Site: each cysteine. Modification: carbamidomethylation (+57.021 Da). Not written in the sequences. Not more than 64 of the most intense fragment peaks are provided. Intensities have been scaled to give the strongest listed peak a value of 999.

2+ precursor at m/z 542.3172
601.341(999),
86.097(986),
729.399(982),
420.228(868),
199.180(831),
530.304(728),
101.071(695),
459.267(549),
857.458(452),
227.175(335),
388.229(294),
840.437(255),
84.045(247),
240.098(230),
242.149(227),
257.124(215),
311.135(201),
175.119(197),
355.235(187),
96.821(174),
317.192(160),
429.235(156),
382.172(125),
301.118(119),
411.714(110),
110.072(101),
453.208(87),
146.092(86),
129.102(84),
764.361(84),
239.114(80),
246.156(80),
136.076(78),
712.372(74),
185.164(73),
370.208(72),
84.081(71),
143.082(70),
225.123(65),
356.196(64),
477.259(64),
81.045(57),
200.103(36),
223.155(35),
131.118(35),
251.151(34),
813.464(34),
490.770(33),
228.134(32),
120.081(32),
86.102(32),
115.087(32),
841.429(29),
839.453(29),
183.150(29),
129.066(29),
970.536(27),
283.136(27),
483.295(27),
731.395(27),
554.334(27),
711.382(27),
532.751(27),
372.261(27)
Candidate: LLQQAAAAAAR
How sure: high
Mods: none; Chemical formula: C46H82N16O14; Calculated monoisotopic mass: 1082.6196 Da; Intensity explained: 73%; Bonds covered: 10 of 10; Measured neutral mass: 1082.620 Da; Cleavage: one end was not made by the enzyme; Residues whose order the peaks leave open: none
Fragment ions: 84.045 immonium Q-17, 86.097 immonium L/I, 101.071 immonium Q, 115.087 int. AA-28, 143.082 int. AA, 175.119 y1, 199.180 a2, 200.103 int. QA, 227.175 b2, 242.149 int. LQ, 246.156 y2, 257.124 int. QQ, 317.192 y3, 355.235 b3, 370.208 int. LQQ, 388.229 y4, 429.235 y9^2, 459.267 y5, 477.259 y10-17^2, 483.295 b4, 530.304 y6, 554.334 b5, 601.341 y7, 712.372 y8-17, 729.399 y8, 840.437 y9-17, 857.458 y9, 970.536 y10

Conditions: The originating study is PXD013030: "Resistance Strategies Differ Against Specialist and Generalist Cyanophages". Digestion: trypsin. Instrument and fragmentation method: Q Exactive, HCD.